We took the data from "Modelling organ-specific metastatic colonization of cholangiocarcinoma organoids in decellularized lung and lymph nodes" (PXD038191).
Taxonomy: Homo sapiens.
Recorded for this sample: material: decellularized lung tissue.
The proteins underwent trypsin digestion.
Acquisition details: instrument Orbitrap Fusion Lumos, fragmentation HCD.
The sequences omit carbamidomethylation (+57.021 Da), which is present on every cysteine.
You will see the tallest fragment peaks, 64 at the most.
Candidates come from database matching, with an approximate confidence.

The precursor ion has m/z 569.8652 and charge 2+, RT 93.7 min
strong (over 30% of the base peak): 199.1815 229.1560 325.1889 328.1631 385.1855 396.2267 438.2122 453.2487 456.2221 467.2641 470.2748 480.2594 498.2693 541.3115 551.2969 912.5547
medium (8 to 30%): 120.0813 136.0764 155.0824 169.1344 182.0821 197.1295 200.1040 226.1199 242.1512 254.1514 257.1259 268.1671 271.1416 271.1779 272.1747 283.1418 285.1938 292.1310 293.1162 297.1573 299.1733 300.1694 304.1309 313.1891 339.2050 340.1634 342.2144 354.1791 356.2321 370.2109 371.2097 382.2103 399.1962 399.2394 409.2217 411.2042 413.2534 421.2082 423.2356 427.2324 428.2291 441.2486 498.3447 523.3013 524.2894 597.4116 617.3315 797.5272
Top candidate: LIDSLVLLPR
Assignment confidence: 0.80
Lower-ranked matches: n/a
Measured neutral mass: 1137.716 Da
Fragment matches: a2 = 199.1815 | y2 = 272.1747 | y4 = 498.3447 | y5 = 597.4116 | y7 = 797.5272 | y8 = 912.5547